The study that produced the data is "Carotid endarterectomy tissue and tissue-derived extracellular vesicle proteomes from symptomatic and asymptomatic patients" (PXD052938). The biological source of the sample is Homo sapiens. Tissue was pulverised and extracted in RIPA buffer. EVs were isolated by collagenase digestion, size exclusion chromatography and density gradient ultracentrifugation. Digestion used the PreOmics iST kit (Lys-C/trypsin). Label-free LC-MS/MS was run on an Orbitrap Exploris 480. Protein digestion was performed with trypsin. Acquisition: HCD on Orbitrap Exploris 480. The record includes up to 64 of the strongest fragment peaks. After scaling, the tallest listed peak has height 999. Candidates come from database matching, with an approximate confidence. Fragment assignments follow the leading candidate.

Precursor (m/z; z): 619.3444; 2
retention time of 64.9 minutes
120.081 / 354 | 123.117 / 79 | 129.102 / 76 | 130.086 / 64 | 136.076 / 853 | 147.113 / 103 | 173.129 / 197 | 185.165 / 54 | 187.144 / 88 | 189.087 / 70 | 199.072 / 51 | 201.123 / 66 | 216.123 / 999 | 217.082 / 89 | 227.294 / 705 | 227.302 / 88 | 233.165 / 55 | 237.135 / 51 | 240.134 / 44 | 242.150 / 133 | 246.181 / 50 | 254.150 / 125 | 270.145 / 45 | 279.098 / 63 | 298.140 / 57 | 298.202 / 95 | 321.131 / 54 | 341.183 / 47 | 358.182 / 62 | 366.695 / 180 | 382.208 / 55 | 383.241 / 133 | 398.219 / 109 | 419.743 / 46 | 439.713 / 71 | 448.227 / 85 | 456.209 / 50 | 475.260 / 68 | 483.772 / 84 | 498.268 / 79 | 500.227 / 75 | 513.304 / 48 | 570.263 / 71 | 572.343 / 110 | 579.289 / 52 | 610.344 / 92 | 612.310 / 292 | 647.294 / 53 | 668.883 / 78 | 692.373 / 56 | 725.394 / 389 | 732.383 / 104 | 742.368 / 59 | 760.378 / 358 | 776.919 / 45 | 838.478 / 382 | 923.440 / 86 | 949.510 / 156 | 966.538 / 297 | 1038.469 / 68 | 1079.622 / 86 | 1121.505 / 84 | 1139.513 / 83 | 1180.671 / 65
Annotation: 725.394 is y6+ | 838.478 is y7+ | 966.538 is y8+ | 612.310 is y5+ | 949.510 is y8-NH3+ | 383.241 is y3+ | 254.150 is b3-H2O+ | 147.113 is y1+ | 610.344 is p-H2O++ | 1079.622 is y9+ | 483.772 is y8++ | 498.268 is y4+ | 129.102 is y1-H2O+ | 475.260 is y8-NH3++ | 1180.671 is y10+ | 130.086 is y1-NH3+ | 382.208 is b4-H2O+ | 246.181 is y2+ | 513.304 is b5+ | 419.743 is y7++
Peptide call: GTIQLINDHVK
Conf.: fairly confident
Alternative assignments: none
Modified residues: none | Monoisotopic mass: 1236.6826 Da | Backbone bonds with an ion: 10 of 10 | Protein's organism: Homo sapiens | Peptide ends: one end was not made by the enzyme | Order not shown by the fragments: none